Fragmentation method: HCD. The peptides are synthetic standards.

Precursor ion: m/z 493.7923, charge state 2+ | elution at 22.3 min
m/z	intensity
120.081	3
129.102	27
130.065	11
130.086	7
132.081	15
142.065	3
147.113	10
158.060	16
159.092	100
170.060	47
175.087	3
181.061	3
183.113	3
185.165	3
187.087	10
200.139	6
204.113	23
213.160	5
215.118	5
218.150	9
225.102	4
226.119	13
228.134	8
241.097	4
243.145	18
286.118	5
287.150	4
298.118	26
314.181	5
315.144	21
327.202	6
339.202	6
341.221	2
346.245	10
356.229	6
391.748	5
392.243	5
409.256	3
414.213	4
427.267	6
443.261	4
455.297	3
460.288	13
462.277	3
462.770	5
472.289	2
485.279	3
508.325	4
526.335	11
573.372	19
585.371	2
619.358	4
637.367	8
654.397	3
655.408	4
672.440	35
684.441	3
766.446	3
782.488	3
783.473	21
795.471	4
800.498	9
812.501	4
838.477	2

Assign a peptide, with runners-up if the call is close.
1) WQVLNKAK (0.99)

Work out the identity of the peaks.
imm W	159.092
y6	672.440
y1-H2O	129.102
b2-NH3	298.118
b2	315.144
y7-NH3	783.473
y5	573.372
int NK	243.145
y4	460.288
y3	346.245
y1	147.113
y7	800.498
y2	218.150
int QV	228.134
y1-NH3	130.086
int VLN	327.202
int LNKA	427.267
int LNK	356.229
y2-H2O	200.139
int VL	213.160
y7-NH3++	392.243
int NKA	314.181
b3	414.213
y4-NH3	443.261
y6-NH3	655.408
a2	287.150
int VL-CO	185.165
int VLNK	455.297
parent-NH3++	485.279
int QVL	341.221

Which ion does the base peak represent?
mz=159.092; ion=imm W; description=the immonium ion of tryptophan

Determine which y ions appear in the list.
y1, y2, y3, y4, y5, y6 and y7.

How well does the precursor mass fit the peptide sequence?
The error is -0.9 ppm, given a calculated m/z of 493.7927.